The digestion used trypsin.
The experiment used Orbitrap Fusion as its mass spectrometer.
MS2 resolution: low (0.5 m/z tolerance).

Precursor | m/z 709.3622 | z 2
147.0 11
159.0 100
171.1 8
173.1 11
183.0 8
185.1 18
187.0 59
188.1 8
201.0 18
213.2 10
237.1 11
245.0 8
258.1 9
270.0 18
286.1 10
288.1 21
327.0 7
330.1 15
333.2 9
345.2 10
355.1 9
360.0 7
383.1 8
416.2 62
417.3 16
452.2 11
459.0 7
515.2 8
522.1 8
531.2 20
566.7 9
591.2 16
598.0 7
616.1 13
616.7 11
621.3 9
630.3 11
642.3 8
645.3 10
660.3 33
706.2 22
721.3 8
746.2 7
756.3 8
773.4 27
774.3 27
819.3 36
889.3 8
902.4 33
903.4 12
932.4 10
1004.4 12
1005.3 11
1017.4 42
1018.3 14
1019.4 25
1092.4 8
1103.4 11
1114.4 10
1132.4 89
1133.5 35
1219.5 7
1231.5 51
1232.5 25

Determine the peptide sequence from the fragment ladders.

The precursor sits at m/z 709.3622 with charge 2+, so the neutral mass is 1416.710 Da.

We read the y series from the C-terminus, starting from water plus a proton (19.018):
y1 147.0: +128.0 = K/Q
y3 416.2: +269.2 = a gap that fits L/I + R (order open)
y4 531.2: +115.0 = D
y5 660.3: +129.1 = E
y6 773.4: +113.1 = L/I
y7 902.4: +129.0 = E
y8 1017.4: +115.0 = D
y9 1132.4: +115.0 = D
y10 1231.5: +99.1 = V
From: last y ion; to: whole peptide (MH+); difference: 186.2 = a gap that fits W, or A + D, or E + G, or S + V (order open)

b series (read from the N-terminus; start 1.007, a proton):
b(n) 187.0: +186.0 = a gap that fits W, or A + D, or E + G, or S + V (order open)
b(n) 645.3: +458.3 = residues left unassigned

Sequence with mass gaps: <gap 186.0>VDDELED<gap 269.2>(K/Q). L = Leu or Ile.

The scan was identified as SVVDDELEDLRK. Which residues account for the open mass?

186.0: SV, 186.100 by calculation
269.2: LR, 269.185 by calculation
Total: 1416.710 Da calculated, 1416.710 Da from the precursor.

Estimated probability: 99%
Annotated peaks: a2 159.0 | y9 1132.4 | y3 416.2 | b2 187.0 | y10 1231.5 | y8 1017.4 | y9 iso1 1133.5 | y5 660.3 | y7 902.4 | y6 773.4 | y10 iso1 1232.5 | y4 531.2 | y3 iso1 417.3 | y8 iso1 1018.3 | y7 iso1 903.4 | y7++ 452.2 | y10++ 616.7 | y1 147.0 | b6 645.3 | b3 or y2-NH3 286.1 | a3 258.1 | y9++ 566.7 | y5-H2O 642.3 | b4-H2O 383.1 | y6-NH3 756.3